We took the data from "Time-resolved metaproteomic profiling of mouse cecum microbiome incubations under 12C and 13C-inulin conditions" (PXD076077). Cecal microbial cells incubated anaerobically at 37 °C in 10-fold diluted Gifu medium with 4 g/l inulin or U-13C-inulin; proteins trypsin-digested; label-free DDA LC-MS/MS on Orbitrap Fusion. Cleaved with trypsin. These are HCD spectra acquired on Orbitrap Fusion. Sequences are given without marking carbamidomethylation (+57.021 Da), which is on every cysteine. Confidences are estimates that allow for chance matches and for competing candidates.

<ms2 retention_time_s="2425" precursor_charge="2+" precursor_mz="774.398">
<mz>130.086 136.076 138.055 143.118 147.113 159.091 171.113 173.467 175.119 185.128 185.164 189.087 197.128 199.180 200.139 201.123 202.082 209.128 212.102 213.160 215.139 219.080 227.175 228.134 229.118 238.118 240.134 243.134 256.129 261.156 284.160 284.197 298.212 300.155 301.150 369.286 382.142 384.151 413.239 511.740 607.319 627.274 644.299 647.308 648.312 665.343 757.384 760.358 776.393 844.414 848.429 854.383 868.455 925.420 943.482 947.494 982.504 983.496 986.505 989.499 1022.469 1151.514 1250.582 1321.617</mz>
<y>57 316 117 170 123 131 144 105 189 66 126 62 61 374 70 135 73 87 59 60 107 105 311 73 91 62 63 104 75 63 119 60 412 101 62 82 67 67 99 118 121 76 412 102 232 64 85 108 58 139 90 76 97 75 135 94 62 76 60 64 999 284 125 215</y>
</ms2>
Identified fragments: 175.119 -> y1 +R, 607.319 -> y5, 854.383 -> y7 +SC, 925.420 -> y8 +A, 1022.469 -> y9 +P, 511.740 -> y9++, 1151.514 -> y10 +E, 1250.582 -> y11 +V, 1321.617 -> y12 +A, 227.175 -> b2 +II, 298.212 -> b3 +A, 199.180 -> a2, 238.118 -> int(PAS-H2O), 256.129 -> int(PAS), 284.197 -> int(IAV), 300.155 -> int(AVE), 413.239 -> int(IAVE)
Ranked matches:
* IIAVEPASCPSFTR [99%]
Chemical formula: C68H110N18O21S
Explained intensity: 43%
Bonds covered: 8 of 13
Precursor neutral mass: 1546.781 Da